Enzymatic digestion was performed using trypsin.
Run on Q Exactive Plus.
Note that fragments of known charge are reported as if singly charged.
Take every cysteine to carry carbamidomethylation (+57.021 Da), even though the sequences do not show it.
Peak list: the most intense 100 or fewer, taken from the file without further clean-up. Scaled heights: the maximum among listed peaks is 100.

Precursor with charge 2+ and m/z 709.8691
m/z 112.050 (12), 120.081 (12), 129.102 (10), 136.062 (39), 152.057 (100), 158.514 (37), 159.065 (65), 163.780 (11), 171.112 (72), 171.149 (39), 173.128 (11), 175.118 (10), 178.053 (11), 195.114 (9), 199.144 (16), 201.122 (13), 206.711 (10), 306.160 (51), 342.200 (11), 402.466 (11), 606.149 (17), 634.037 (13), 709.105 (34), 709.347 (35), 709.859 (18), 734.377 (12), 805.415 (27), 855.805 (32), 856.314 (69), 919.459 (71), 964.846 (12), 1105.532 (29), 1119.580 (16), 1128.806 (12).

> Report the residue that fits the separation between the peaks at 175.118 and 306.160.
Subtraction gives 131.042, which matches the residue mass of methionine (M) (131.040).

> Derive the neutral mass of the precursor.
1417.724 Da = 2 × (m/z − 1.00728).

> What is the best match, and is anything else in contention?
- VAESLNATLVDMR: 99%

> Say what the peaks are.
171.112 [b2], 175.118 [y1], 306.160 [y2], 734.377 [y6], 805.415 [y7], 919.459 [y8], 1119.580 [y10]

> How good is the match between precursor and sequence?
Using the theoretical m/z of 709.8690, one obtains an error of +0.1 ppm.

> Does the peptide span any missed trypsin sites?
Zero.

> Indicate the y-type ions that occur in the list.
y1, y2, y6, y7, y8 and y10.

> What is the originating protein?
1-deoxy-D-xylulose-5-phosphate synthase (dxs, Q8XE76), residues 521 to 533.